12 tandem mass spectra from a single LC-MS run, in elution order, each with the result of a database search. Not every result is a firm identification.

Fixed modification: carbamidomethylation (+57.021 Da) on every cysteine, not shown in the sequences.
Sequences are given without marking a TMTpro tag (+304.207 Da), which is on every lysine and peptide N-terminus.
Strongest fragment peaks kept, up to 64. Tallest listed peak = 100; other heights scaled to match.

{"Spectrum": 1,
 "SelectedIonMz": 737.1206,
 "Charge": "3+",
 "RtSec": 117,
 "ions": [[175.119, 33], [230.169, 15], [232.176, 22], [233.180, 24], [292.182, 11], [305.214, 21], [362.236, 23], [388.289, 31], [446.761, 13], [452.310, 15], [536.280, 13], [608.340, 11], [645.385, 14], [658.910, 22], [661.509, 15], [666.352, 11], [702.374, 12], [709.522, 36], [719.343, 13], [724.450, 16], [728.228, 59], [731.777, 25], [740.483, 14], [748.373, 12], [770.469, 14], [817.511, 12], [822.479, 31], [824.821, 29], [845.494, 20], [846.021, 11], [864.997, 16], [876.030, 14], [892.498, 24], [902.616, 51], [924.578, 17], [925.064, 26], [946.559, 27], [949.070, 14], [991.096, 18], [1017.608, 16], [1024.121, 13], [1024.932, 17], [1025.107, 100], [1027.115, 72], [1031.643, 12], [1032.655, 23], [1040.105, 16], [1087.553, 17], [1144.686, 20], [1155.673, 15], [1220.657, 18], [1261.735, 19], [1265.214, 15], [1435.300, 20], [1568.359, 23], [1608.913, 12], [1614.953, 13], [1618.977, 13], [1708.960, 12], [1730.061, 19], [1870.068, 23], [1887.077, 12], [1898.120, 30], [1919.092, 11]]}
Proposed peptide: GPKGTEEPVKVR
How sure: good
Annotation:
y1: 175.119
y5: 902.616
y6: 1031.643
y8: 1261.735
y10 2+: 876.030
y11 2+: 924.578
b1: 362.236
whole tag: 305.214

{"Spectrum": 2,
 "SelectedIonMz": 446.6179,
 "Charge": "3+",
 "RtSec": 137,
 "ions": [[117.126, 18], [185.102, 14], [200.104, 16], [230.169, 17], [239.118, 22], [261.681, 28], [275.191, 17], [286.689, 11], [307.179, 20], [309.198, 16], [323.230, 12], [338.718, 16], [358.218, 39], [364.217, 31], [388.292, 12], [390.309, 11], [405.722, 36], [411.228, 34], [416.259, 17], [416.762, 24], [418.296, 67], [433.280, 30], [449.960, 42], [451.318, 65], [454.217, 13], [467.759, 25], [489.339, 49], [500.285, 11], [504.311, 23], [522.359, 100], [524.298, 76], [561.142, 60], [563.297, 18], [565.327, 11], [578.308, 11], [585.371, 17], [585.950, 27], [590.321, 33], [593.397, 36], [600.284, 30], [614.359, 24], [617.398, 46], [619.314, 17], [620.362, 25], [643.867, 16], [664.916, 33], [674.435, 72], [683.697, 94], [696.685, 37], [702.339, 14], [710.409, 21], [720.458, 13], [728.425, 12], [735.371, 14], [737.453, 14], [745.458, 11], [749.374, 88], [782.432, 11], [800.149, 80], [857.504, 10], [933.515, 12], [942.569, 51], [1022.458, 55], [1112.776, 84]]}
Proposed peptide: IAQQAAK
How sure: good
Lower-ranked matches: LAQQAAK - speculative
I/L variants: identical fragment masses.
Annotation, taking the likeliest candidate:
y1: 451.318
y2: 522.359
y2 2+: 261.681
y3: 593.397
b1: 418.296
b2: 489.339
b3: 617.398
b4: 745.458
b4-NH3: 728.425
a1: 390.309

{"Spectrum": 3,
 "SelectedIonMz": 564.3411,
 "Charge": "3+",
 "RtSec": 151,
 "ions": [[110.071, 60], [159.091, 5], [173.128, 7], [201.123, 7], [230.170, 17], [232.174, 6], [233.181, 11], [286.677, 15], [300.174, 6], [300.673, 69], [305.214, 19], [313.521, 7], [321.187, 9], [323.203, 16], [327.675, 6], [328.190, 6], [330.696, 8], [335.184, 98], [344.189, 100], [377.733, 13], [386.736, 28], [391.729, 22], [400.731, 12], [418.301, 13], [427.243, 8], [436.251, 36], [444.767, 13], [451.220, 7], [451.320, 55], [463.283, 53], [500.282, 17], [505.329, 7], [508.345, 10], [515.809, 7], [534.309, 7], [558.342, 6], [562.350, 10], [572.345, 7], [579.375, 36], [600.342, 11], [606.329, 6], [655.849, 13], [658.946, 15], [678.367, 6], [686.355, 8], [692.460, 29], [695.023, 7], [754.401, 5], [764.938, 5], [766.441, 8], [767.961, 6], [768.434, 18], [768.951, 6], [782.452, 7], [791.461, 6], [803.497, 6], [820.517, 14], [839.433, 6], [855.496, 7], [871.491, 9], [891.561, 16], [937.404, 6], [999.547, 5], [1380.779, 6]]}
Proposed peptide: SAHSIAQLQK
How sure: firm
Annotation:
y1: 451.320
y2: 579.375
y3: 692.460
y4: 820.517
y5: 891.561
b2: 463.283
b3: 600.342
b3 2+: 300.673
b4 2+: 344.189
b5 2+: 400.731
b6: 871.491
b6 2+: 436.251
b7: 999.547
b7 2+: 500.282
y2-NH3: 562.350
y4-NH3: 803.497
b4-H2O 2+: 335.184
b5-H2O: 782.452
b5-H2O 2+: 391.729
b6-H2O 2+: 427.243
a3: 572.345
precursor-H2O 3+: 558.342
SI-CO internal: 173.128
SI internal: 201.123
Imm-H: 110.071
whole tag: 305.214

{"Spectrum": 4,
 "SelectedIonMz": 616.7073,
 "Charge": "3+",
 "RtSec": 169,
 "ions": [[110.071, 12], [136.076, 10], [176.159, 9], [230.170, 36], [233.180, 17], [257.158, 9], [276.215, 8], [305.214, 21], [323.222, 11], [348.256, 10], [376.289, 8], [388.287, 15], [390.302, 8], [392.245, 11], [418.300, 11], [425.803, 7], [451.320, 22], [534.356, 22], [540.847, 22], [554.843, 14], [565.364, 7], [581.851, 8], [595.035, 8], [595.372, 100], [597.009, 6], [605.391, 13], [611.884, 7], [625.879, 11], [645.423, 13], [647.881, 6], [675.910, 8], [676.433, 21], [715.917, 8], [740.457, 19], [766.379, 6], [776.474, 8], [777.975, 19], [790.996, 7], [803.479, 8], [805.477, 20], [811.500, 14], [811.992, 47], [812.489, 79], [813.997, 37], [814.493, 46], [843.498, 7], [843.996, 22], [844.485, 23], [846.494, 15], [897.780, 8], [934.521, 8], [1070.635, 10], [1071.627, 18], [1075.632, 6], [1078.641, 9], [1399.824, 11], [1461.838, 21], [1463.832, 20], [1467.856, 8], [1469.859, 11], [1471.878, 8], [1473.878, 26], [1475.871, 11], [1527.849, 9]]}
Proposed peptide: LKEEAAM[Oxidation]K
How sure: good
Annotation:
y1: 451.320
y7 2+: 715.917
b1: 418.300
b2 2+: 425.803
b4 2+: 554.843
b6 2+: 625.879
y2-CH4SO: 534.356
y3-CH4SO: 605.391
y4-CH4SO: 676.433
y5-CH4SO: 805.477
y6-CH4SO: 934.521
b5-NH3 2+: 581.851
a1: 390.302
precursor-CH4SO 3+: 595.372
whole tag: 305.214

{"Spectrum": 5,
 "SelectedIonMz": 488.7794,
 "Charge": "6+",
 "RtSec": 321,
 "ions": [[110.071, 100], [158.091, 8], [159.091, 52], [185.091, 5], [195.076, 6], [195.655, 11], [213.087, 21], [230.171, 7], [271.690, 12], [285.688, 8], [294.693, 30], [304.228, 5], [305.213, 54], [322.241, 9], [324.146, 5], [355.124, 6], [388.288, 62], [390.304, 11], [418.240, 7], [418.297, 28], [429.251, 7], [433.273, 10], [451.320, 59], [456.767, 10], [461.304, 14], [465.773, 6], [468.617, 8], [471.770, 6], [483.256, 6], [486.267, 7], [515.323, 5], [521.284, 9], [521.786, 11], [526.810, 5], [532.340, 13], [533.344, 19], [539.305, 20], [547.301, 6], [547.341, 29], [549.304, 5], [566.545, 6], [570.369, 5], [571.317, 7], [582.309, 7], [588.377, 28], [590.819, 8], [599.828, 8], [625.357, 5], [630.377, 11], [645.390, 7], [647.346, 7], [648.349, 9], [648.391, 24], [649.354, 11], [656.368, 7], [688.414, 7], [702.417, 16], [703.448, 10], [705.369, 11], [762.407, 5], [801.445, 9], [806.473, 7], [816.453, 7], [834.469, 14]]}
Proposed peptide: not identified

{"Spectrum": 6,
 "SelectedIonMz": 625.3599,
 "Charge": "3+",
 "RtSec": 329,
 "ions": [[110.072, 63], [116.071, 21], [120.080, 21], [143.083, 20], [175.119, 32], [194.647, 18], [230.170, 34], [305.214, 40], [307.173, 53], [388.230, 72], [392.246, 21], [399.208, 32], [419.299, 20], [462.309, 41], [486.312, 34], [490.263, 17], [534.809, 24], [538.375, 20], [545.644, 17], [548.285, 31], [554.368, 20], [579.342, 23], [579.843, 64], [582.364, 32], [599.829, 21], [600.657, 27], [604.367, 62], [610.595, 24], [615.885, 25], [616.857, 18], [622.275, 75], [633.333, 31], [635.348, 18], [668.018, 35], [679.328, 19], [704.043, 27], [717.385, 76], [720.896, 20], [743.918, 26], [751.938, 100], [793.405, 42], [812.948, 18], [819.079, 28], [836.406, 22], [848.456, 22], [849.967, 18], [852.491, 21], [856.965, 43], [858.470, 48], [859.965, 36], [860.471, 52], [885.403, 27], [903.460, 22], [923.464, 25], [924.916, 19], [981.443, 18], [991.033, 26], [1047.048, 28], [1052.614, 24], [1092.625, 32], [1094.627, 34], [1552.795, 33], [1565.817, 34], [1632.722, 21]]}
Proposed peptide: SKFADLTDAAAR
How sure: good
Annotation:
y1: 175.119
y4: 388.230
y7: 717.385
y9: 903.460
b1: 392.246
b3 2+: 486.312
b5 2+: 579.342
b8 2+: 743.918
Imm-F: 120.080
whole tag: 305.214

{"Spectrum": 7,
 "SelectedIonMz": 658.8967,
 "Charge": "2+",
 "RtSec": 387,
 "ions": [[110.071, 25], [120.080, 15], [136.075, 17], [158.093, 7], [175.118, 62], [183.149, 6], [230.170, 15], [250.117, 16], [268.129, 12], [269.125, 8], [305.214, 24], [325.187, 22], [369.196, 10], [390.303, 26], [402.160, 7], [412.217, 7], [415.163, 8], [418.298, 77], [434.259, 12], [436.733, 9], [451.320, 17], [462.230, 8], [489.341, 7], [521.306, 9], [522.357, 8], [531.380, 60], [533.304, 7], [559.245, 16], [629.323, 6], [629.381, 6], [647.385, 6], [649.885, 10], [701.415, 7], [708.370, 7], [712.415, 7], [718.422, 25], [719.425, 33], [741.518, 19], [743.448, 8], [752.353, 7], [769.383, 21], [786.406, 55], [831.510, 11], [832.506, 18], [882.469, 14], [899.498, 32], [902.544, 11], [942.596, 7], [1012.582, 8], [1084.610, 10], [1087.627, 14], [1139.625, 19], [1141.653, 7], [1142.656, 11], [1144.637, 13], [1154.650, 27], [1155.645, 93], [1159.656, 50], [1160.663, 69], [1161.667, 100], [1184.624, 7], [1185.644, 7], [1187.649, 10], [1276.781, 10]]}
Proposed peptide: ILPLNSAER
How sure: good
Annotation:
y1: 175.118
y4: 462.230
y7: 786.406
y8: 899.498
b1: 418.298
b2: 531.380
b4: 741.518
b6: 942.596
y1-NH3: 158.093
y5-NH3: 559.245
y7-NH3: 769.383
y8-NH3: 882.469
a1: 390.303
precursor-H2O 2+: 649.885
PLN internal: 325.187
NSAE internal: 402.160
PLNS internal: 412.217
whole tag: 305.214

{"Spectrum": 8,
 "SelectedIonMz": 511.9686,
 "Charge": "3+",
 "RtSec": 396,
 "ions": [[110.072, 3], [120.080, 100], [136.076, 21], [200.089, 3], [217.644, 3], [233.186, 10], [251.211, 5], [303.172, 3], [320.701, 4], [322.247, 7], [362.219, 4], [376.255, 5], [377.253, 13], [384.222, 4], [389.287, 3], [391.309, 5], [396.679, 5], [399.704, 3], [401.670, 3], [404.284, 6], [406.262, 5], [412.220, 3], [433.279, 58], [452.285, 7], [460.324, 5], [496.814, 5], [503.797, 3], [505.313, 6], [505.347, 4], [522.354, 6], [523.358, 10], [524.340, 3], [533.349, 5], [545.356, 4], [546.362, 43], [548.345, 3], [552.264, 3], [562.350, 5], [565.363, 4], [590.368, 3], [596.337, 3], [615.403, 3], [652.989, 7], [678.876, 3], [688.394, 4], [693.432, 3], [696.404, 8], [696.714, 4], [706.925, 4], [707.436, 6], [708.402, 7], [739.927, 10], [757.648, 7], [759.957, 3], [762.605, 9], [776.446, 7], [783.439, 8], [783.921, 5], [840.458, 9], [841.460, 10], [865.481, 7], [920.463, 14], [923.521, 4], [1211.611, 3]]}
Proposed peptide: unknown

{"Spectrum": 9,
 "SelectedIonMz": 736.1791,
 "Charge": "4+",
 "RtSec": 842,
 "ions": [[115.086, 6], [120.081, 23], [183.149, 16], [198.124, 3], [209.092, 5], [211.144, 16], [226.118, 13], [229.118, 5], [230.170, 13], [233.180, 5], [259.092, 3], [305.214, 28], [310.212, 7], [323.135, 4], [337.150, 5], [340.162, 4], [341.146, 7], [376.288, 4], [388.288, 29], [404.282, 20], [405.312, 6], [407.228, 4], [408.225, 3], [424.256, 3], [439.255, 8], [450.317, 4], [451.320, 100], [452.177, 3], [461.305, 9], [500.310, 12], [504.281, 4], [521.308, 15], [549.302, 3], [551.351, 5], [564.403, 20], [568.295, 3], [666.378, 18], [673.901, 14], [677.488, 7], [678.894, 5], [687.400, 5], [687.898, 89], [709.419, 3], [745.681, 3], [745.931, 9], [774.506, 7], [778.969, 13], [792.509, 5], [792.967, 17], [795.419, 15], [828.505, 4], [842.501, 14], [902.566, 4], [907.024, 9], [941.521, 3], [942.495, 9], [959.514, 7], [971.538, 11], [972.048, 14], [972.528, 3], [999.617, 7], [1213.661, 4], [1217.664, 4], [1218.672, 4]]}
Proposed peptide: no confident match

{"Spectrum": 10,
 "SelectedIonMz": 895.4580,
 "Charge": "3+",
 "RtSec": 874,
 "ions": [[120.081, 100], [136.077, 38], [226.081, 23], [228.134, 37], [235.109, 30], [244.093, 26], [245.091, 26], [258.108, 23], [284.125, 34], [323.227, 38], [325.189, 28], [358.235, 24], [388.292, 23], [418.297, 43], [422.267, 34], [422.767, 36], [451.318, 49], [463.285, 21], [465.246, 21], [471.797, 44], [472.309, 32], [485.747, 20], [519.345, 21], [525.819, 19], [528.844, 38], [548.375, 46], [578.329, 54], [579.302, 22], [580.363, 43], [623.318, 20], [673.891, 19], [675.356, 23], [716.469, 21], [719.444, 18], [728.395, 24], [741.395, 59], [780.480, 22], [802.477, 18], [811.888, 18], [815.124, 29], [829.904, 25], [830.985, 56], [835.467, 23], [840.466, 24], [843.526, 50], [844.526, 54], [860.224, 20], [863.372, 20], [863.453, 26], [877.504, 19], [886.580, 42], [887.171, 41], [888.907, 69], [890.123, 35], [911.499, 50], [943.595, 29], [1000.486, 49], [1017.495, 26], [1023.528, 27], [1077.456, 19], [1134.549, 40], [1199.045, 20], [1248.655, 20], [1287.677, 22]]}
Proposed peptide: no confident match

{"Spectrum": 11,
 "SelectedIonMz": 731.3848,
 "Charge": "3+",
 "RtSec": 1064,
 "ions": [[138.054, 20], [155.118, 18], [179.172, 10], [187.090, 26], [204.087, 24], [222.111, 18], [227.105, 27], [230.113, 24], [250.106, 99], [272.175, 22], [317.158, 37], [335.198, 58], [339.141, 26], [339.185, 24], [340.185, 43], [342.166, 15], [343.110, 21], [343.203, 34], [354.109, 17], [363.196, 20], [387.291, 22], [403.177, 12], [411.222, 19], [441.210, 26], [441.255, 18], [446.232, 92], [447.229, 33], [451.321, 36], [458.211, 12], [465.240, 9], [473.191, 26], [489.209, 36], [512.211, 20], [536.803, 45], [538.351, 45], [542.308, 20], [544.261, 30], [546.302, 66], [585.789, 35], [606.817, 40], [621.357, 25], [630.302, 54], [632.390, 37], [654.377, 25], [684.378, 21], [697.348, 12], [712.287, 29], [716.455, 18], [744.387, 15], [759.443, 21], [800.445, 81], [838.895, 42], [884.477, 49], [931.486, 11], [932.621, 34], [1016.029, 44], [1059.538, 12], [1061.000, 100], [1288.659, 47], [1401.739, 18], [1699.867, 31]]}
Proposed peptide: unassigned

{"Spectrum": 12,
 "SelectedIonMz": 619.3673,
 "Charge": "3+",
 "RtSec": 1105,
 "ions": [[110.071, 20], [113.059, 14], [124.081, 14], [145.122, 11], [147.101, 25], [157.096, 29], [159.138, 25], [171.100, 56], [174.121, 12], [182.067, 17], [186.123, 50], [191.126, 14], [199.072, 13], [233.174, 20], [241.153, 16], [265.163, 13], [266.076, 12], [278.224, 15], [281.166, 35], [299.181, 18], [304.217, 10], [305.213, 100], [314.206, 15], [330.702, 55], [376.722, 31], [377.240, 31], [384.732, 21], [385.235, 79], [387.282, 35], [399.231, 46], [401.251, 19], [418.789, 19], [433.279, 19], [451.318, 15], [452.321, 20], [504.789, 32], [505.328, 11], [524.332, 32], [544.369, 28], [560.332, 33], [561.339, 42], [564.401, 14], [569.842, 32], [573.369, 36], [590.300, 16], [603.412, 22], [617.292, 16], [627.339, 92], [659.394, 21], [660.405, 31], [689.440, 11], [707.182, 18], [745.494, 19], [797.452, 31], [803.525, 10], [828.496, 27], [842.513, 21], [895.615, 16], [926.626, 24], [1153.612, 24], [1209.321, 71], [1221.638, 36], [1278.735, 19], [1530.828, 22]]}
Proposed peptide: no confident match

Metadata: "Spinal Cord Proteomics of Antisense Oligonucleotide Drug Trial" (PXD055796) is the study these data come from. In terms of species, the sample is from Homo sapiens. Urea lysis, LysC/trypsin digestion, HLB desalting, TMT labelling with a pooled internal standard per batch, high-pH reversed-phase offline fractionation, nano C18 180-min gradient, data-dependent HCD MS/MS on Orbitrap Astral. Sample details: run type: fraction series; material: spinal cord tissue; extract: high-pH reversed-phase peptide fraction; fraction: 06. The sample was digested using trypsin. Peptides were fragmented with HCD and the spectra were recorded on Orbitrap Astral.